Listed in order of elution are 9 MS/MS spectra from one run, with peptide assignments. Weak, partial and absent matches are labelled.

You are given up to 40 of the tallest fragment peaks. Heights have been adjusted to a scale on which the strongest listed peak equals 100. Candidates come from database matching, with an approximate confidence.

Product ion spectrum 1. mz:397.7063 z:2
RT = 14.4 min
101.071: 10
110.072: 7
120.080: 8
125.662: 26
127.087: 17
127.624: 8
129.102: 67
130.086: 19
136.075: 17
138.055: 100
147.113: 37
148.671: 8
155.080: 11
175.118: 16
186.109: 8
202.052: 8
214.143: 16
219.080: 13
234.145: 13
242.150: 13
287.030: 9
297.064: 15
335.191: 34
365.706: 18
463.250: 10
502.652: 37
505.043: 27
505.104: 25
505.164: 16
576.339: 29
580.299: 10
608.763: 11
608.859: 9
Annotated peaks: [(129.102, "y_1-H2O"), (147.113, "y_1"), (335.191, "y_3"), (576.339, "y_5"), (130.086, "y_1-NH3"), (365.706, "precursor-CH4SO²⁺"), (219.080, "b_2"), (234.145, "y_2"), (155.080, "b_2-CH4SO"), (101.071, "imm Q"), (463.250, "y_4")]
Proposed sequence: AM[+15.9949]IQTSK
Assignment confidence: very strong, 99%
Also possible: -
Share of listed intensity explained: 39%
Bond coverage: 5 of 6

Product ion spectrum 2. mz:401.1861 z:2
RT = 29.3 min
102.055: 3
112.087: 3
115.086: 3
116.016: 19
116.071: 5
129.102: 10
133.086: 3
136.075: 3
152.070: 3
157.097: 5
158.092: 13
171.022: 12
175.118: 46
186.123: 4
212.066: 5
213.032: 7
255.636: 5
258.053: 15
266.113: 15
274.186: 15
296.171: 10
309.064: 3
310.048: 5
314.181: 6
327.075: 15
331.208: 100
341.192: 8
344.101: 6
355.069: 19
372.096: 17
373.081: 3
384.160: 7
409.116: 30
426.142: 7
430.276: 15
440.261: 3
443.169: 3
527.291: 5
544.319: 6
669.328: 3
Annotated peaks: [(331.208, "y_3"), (175.118, "y_1"), (355.069, "b_3-NH3"), (116.016, "a_1"), (372.096, "b_3"), (274.186, "y_2"), (258.053, "b_2"), (430.276, "y_4"), (158.092, "y_1-NH3"), (129.102, "internal-VG-CO"), (344.101, "a_3"), (314.181, "y_3-NH3"), (544.319, "y_5"), (157.097, "internal-VG"), (527.291, "y_5-NH3"), (112.087, "imm R-NH3")]
Proposed sequence: C[+39.9949]NNVGVR
Assignment confidence: moderate, 75%
Also possible: -

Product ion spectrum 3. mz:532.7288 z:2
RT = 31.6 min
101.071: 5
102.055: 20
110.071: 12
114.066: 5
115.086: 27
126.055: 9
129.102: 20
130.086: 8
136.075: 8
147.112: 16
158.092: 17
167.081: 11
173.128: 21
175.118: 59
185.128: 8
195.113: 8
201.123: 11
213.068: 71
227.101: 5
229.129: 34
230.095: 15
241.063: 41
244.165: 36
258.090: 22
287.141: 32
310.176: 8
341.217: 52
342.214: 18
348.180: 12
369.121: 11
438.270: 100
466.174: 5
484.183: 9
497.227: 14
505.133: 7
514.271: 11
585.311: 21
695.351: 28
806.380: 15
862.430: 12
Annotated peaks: [(438.270, "y_4"), (213.068, "a_2"), (341.217, "y_3"), (241.063, "b_2"), (244.165, "y_2"), (695.351, "y_6"), (258.090, "internal-PC[+57.0215]"), (129.102, "y_1-H2O"), (102.055, "imm E"), (147.112, "y_1"), (230.095, "internal-PC[+57.0215]-CO"), (806.380, "y_7-H2O"), (348.180, "y_6²⁺"), (484.183, "internal-PEPC[+57.0215]"), (130.086, "y_1-NH3"), (195.113, "internal-PP"), (227.101, "internal-PE")]
Proposed sequence: C[+39.9949]PEPC[+57.0215]PPPK
Assignment confidence: moderate, 75%
Also possible: -

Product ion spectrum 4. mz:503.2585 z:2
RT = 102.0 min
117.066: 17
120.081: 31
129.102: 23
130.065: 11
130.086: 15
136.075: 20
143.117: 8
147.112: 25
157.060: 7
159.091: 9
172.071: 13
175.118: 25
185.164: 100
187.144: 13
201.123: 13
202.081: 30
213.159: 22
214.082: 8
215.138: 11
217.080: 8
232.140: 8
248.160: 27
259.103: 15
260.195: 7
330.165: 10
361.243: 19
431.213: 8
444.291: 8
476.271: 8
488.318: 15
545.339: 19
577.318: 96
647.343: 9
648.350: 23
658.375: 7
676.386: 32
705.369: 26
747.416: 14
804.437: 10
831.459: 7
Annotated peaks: no ion series assigned
Proposed sequence: no confident match

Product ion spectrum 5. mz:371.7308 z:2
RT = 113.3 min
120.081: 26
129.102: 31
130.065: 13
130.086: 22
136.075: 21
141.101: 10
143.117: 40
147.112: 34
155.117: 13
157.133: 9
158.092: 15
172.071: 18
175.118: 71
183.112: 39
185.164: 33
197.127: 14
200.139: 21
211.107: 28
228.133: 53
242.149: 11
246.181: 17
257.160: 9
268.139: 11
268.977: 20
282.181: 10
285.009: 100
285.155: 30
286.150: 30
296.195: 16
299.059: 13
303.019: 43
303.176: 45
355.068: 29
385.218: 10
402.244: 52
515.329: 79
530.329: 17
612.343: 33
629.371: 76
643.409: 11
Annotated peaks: [(515.329, "y_5"), (175.118, "y_1"), (228.133, "b_2"), (402.244, "y_4"), (211.107, "b_2-NH3"), (200.139, "a_2"), (158.092, "y_1-NH3"), (385.218, "y_4-NH3")]
Proposed sequence: QVLGGLR
Assignment confidence: weak, 40%
Also possible: -

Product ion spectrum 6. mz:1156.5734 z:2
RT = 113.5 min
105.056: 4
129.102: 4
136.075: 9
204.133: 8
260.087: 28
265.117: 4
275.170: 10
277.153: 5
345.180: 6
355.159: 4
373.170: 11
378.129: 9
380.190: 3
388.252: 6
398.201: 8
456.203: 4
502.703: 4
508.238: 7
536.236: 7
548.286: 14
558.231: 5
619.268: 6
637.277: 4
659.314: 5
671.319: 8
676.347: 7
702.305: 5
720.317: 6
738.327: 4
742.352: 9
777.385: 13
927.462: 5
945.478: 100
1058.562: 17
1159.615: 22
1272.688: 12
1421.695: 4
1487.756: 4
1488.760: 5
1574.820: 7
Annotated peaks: [(945.478, "y_9"), (260.087, "b_3"), (1159.615, "y_11"), (1058.562, "y_10"), (548.286, "y_5"), (777.385, "y_7"), (1272.688, "y_12"), (373.170, "b_4"), (275.170, "y_3"), (136.075, "imm Y"), (204.133, "y_2"), (398.201, "internal-PATQ"), (671.319, "internal-PATQC[+57.0215]L"), (536.236, "b_5"), (508.238, "a_5"), (676.347, "y_6"), (1574.820, "y_15"), (720.317, "b_7-H2O"), (619.268, "b_6-H2O"), (388.252, "y_4"), (927.462, "y_9-H2O"), (558.231, "internal-PATQC[+57.0215]"), (659.314, "y_6-NH3"), (277.153, "internal-LY"), (637.277, "b_6"), (738.327, "b_7"), (355.159, "b_4-H2O"), (129.102, "y_1-H2O"), (265.117, "internal-YT")]
Proposed sequence: SGDLYTTSSQLTLPATQC[+57.0215]LAGK
Assignment confidence: very strong, 99%
Also possible: -
Share of listed intensity explained: 86%
Bond coverage: 15 of 21

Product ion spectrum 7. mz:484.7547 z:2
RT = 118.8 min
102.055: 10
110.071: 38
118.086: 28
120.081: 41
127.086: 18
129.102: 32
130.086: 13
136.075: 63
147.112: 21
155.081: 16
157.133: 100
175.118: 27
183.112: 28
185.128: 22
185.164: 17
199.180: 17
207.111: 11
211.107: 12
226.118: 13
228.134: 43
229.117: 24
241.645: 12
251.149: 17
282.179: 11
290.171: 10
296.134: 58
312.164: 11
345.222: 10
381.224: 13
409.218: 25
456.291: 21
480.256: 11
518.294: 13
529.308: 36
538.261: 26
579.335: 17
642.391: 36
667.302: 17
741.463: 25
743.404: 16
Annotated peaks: [(157.133, "a_2"), (296.134, "internal-TGH"), (110.071, "imm H"), (118.086, "y_1"), (409.218, "internal-LTGH"), (229.117, "y_2-H2O"), (185.128, "b_2"), (480.256, "b_5"), (102.055, "imm E")]
Proposed sequence: ALTGHLEEV
Assignment confidence: weak, 45%
Also possible: -

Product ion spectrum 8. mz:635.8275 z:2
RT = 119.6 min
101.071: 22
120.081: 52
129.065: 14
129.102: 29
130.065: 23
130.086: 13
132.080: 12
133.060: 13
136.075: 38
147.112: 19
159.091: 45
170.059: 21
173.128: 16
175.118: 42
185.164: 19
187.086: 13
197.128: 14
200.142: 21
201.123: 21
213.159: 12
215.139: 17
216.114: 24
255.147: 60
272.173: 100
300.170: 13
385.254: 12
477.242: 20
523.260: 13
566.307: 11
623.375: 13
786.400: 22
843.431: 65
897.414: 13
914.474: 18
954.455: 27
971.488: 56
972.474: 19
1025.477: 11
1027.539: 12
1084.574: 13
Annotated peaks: [(272.173, "y_2"), (843.431, "y_7"), (255.147, "y_2-NH3"), (971.488, "y_8"), (159.091, "imm W"), (175.118, "y_1"), (954.455, "y_8-NH3"), (101.071, "imm Q"), (477.242, "y_8-H2O²⁺"), (1084.574, "y_9"), (300.170, "b_2"), (385.254, "y_3")]
Proposed sequence: WLQGSQE[+57.0215]LPR
Assignment confidence: moderate, 70%
Also possible: -

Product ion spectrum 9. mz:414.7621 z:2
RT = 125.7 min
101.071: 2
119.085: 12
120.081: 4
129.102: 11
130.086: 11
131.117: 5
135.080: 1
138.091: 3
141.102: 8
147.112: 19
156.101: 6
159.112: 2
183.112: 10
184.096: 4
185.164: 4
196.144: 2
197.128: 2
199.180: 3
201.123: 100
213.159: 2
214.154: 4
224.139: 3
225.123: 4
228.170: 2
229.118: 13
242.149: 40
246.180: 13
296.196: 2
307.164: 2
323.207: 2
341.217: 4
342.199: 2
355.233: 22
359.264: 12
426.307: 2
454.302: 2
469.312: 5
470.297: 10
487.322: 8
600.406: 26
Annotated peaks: [(201.123, "a_2"), (242.149, "internal-LQ"), (600.406, "y_5"), (355.233, "internal-LLQ"), (147.112, "y_1"), (229.118, "b_2"), (246.180, "y_2"), (359.264, "y_3"), (130.086, "y_1-NH3"), (129.102, "y_1-H2O"), (470.297, "y_4-NH3"), (487.322, "y_4"), (469.312, "y_4-H2O"), (341.217, "internal-QLV"), (214.154, "internal-LQ-CO"), (185.164, "internal-LV-CO"), (454.302, "internal-LQLV"), (228.170, "y_2-H2O"), (213.159, "internal-LV"), (101.071, "imm Q"), (342.199, "b_3")]
Proposed sequence: DLLQLVK
Assignment confidence: very strong, 99%
Also possible: -
Share of listed intensity explained: 81%
Bond coverage: 5 of 6

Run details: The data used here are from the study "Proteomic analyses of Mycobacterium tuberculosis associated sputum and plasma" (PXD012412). Species in the dataset: Mycobacterium tuberculosis and Homo sapiens. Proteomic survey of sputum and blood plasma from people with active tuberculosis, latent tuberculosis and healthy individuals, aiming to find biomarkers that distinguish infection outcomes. Conditions of this sample: extract: FASP tryptic digest. The protein sample was treated with trypsin for digestion. Recorded with HCD fragmentation (instrument: Q Exactive).